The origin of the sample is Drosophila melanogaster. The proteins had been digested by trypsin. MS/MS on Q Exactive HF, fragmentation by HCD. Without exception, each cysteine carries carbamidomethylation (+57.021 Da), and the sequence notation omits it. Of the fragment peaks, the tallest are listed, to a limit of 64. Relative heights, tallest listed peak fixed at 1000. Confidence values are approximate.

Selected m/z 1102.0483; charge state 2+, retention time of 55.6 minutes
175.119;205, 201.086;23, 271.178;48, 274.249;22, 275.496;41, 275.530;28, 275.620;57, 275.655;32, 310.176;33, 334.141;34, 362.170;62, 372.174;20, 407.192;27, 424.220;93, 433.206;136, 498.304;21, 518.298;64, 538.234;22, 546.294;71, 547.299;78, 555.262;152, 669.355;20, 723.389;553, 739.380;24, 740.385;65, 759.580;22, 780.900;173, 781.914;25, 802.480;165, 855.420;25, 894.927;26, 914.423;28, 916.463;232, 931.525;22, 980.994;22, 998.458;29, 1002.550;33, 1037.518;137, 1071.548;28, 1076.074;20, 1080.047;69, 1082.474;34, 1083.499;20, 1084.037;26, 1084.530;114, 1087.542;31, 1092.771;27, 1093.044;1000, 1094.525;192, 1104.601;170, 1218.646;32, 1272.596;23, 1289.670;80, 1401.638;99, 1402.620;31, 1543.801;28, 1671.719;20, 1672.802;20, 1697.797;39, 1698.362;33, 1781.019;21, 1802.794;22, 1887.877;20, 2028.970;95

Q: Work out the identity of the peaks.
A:
y1 +R: 175.119
y7: 802.480
y8 +E: 931.525
y9 +A: 1002.550
y11 +DT: 1218.646
y12 +A: 1289.670
y13^2 +R: 723.389
y14^2 +D: 780.900
y17^2 +AAE: 916.463
y18^2 +E: 980.994
y19^2 +L: 1037.518
b3 +ELE: 372.174
b8: 914.423
b13: 1401.638
b17: 1802.794
b19 +II: 2028.970
y2-NH3: 271.178
y4-NH3: 498.304
y14-NH3: 1543.801
y15-NH3: 1672.802
b10-H2O: 1082.474
b16-NH3: 1671.719
precursor-H2O^2: 1093.044
internal EA: 201.086

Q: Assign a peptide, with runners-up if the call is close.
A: ELEAAEDRADTAESSLNIIR
Confidence in the match: 0.99
Next best: nothing close

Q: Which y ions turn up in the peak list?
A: y1, y7, y8, y9, y11, y12, y13, y14, y17, y18 and y19.

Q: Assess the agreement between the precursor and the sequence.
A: The theoretical value, m/z 1102.0455, yields a relative error of +2.6 ppm.

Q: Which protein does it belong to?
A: Paramyosin, long form (Prm, P35415), residues 832 to 851.